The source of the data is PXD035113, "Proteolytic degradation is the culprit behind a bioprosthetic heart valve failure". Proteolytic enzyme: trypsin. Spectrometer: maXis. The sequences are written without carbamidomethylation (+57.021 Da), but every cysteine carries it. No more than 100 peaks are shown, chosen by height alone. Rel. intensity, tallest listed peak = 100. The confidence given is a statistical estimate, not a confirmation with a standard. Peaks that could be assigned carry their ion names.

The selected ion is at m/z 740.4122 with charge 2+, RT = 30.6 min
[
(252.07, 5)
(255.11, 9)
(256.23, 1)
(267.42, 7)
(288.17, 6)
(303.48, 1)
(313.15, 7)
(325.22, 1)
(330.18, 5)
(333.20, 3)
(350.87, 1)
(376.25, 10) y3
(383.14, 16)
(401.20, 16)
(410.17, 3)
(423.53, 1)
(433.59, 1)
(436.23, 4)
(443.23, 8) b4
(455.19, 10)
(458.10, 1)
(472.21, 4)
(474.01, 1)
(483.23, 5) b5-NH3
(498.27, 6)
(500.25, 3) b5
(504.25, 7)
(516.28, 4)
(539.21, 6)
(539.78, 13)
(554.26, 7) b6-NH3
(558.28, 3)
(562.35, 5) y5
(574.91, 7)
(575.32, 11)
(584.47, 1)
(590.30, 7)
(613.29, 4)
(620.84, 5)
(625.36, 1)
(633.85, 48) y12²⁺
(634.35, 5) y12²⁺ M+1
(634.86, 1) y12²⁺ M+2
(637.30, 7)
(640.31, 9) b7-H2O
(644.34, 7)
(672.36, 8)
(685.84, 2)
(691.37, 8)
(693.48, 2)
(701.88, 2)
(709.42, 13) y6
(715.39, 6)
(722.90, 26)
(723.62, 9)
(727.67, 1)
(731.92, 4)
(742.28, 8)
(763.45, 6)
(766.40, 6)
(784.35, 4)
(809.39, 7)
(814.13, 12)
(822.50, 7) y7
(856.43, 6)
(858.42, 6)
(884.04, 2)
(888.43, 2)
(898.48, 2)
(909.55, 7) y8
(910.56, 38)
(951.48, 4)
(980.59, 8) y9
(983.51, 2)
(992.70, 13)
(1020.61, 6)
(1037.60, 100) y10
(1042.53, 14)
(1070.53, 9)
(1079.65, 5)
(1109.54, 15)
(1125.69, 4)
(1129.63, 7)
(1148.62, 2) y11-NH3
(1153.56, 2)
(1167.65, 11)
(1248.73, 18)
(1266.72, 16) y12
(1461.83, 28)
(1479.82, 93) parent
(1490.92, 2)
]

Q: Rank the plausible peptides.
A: VNTQGASLFSVTKK
Assignment confidence: very high, 99%

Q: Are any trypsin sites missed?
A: 1, on the C-terminal side of K13.

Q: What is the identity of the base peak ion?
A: It is y10 at m/z 1037.60: the last 10 residues (GASLFSVTKK), charge 1+.